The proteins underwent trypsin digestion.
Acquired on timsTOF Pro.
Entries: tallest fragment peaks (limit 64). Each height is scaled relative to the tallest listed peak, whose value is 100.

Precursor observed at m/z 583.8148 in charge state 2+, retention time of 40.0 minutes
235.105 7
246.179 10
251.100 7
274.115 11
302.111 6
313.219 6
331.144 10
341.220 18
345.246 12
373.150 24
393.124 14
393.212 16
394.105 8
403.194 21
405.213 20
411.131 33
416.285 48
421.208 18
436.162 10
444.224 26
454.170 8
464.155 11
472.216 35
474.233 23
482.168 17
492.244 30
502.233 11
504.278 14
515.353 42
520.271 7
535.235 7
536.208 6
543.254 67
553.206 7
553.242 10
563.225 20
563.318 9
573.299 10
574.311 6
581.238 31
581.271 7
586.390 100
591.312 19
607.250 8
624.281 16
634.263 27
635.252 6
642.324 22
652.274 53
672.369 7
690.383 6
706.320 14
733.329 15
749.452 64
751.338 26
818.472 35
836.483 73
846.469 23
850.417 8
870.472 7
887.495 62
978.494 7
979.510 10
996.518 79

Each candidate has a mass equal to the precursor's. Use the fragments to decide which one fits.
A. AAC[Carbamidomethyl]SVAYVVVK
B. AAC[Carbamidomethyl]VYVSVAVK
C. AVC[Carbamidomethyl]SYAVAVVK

The answer is C. Matches (b and y ions) = 2 for A, 4 for B and 12 for C.

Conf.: 99%
Fragment matches: internal YA (235.105), y2 (246.179), internal SY (251.100), b3 (331.144), internal AVAV (341.220), y3 (345.246), internal C[Carbamidomethyl]SY-H2O (393.124), internal YAVA (405.213), internal C[Carbamidomethyl]SY (411.131), y4 (416.285), internal SYAV (421.208), internal C[Carbamidomethyl]SYA (482.168), y5 (515.353), a5 (553.242), b5-H2O (563.225), b5 (581.238), y6 (586.390), a6 (624.281), b6-H2O (634.263), b6 (652.274), b7-H2O (733.329), y7 (749.452), b7 (751.338), y8-H2O (818.472), y8 (836.483), y9-H2O (978.494), y9 (996.518)